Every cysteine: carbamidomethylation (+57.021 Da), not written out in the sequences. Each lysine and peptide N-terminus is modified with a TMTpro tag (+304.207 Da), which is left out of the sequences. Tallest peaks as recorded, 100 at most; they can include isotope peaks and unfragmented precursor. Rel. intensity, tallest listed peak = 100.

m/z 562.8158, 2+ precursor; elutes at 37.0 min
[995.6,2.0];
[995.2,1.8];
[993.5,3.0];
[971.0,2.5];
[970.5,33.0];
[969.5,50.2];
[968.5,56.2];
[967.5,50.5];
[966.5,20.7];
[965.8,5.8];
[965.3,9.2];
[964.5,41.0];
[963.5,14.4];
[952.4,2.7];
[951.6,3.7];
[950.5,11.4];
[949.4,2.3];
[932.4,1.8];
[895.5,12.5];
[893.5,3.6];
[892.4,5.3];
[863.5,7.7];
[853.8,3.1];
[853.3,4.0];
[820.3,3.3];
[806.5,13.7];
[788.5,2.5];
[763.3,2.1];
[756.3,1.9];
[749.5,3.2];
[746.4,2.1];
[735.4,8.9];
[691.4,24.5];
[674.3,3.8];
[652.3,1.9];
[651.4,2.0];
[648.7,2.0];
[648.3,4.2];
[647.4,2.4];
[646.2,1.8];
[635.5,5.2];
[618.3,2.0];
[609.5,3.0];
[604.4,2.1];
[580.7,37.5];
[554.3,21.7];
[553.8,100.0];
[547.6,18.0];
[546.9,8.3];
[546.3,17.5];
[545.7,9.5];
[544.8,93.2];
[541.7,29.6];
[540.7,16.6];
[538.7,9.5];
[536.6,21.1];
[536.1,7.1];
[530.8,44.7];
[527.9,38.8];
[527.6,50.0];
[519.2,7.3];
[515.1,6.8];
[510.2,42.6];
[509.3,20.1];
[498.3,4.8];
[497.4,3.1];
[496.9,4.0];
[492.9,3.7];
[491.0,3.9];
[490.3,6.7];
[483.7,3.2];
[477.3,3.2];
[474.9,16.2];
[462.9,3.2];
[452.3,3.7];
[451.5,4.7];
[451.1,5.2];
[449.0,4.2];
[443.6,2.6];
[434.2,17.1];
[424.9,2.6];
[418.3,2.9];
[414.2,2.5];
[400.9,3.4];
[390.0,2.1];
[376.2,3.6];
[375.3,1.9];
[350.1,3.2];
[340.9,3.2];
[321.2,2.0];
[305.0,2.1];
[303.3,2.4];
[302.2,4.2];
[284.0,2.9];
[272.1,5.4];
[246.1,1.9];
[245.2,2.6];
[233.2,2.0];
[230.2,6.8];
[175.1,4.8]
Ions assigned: y1 175.1, y2-NH3 245.2, y3-NH3 302.2, b1 434.2, y5 477.3, prec-H2O^2 553.8, b3 648.3, y7 691.4, b4 735.4, b5-H2O 788.5, b5 806.5, b6 863.5, b7 950.5, b7+i 951.6
Assignment: EITSAGSR
Confidence: 0.98
Modifications: only the fixed ones | Formula: C40[13C]7H82N12[15N]2O17 | Theoretical neutral mass: 1123.6158 Da | Explained intensity: 17% | Cleavages seen: 6 of 7 | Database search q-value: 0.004 | Source protein: Molybdenum transport system permease protein ModB (KY5_2511c, A0A291Q744) | Protein positions: 592-599 | Organism: Streptomyces formicae | Observed mass: 1123.617 Da

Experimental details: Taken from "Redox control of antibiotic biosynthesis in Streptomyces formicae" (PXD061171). Taxonomy: Streptomyces formicae. The sample: material: whole-cell biomass; medium: SFM agar; time: 5 days growth. The protease here was trypsin. Fragment spectra were generated by CID and measured on Orbitrap Eclipse. The fragment scans are low resolution (about ±0.5 m/z).